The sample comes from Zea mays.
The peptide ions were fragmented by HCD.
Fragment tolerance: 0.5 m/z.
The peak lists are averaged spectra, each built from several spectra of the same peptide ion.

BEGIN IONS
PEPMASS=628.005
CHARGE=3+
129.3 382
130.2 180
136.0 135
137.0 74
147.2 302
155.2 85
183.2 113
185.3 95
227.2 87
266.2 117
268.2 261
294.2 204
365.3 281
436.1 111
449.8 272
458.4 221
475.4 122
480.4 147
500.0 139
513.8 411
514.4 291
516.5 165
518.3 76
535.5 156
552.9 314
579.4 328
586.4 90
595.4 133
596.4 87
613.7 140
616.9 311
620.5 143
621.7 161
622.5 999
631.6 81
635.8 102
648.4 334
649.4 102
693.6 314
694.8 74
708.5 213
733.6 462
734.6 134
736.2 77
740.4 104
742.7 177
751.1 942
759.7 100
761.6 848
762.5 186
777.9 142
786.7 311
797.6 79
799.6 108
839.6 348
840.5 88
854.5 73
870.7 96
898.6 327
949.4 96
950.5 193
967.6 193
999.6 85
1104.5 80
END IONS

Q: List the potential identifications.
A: {"QRPLGLLHQMIDDAFK": 0.99}

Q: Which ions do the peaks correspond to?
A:
147.2 → y1
294.2 → y2
365.3 → y3
480.4 → y4
595.4 → y5
708.5 → y6
839.6 → y7
967.6 → y8
1104.5 → y9
552.9 → y9++
751.1 → y13++
799.6 → y14++
458.4 → b8++
759.7 → b13++
475.4 → y8-H2O++
268.2 → b2-NH3
535.5 → b5-NH3
761.6 → b7-NH3
762.5 → b7-NH3 M+1
840.5 → y7 M+1

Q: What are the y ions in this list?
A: y1, y2, y3, y4, y5, y6, y7, y8, y9, y13 and y14.

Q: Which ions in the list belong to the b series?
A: b8 and b13.

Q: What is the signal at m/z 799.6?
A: Peak at m/z 799.6, assigned y14++: the last 14 residues (PLGLLHQMIDDAFK), charge 2+.